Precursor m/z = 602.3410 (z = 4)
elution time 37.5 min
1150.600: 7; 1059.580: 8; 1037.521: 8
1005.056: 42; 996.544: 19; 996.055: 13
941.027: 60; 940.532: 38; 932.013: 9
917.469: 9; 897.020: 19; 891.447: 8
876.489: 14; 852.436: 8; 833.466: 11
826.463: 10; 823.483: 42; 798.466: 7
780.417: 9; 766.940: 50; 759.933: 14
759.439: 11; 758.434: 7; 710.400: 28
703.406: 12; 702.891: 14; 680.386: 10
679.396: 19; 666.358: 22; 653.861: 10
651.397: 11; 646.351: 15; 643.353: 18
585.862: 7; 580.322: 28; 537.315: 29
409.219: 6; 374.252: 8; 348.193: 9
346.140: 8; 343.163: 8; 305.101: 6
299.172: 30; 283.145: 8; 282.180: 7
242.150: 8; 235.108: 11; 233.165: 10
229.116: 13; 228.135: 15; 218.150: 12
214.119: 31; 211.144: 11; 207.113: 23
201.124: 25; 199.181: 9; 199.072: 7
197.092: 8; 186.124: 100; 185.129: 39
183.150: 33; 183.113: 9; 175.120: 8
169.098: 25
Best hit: ALNVESFLIIRINAWEYARK
Est. probability: 99%
Mods: none | Molecular formula: C112H176N30O29 | Monoisotopic mass: 2405.3219 Da | Precursor error: +5.4 ppm | Protein match: Lipoprotein (NITMOv2_2289, A0A0K2GCM1) | Observed mass: 2405.335 Da | Order not shown by the fragments: A1-L2, N13-A14, A18-K20
Peaks accounted for: b2 at 185.129, b3 at 299.172, internal NVE at 343.163, internal SFL at 348.193, y3 at 374.252, y4 at 537.315, y10^2 at 653.861, y5 at 666.358, y11^2 at 710.400, y12-17^2 at 758.434, y12^2 at 766.940, y13^2 at 823.483, y6 at 852.436, y14^2 at 897.020, y15-17^2 at 932.013, y15^2 at 940.532, y15^2 iso1 at 941.027, y16-18^2 at 996.055, y16-17^2 at 996.544, y16^2 at 1005.056, y8 at 1037.521, y9 at 1150.600

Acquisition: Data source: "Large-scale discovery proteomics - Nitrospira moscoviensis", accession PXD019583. The specimen is from Nitrospira moscoviensis. Conditions of this sample: strain: M-1; genome: NZ_CP011801.1; material: cells; medium: NOB mineral salts medium with nitrite; setting: membrane bioreactor, steady state; extract: membrane protein fraction (DDM solubilised). The protease used was trypsin. Data were collected on Q Exactive.